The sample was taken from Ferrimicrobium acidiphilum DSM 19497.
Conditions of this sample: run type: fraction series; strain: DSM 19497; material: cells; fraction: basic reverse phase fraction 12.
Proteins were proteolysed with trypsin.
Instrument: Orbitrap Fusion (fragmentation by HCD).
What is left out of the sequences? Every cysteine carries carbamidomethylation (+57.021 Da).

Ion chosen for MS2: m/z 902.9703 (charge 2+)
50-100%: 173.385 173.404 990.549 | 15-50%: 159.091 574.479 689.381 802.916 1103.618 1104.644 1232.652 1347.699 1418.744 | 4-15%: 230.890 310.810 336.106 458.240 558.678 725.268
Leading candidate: SLWADEISTLESALAAK [very likely, 90%]
Molecular formula: C80H129N19O28; Monoisotopic mass: 1803.9254 Da; Precursor mass error: +0.3 ppm; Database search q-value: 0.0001; Protein's organism: Ferrimicrobium acidiphilum; Neutral mass: 1803.926 Da
Marked peaks: 159.091 [Imm-W] | 458.240 [b4] | 689.381 [y7] | 802.916 [y15(2+)] | 990.549 [y10] | 1103.618 [y11] | 1232.652 [y12] | 1347.699 [y13] | 1418.744 [y14]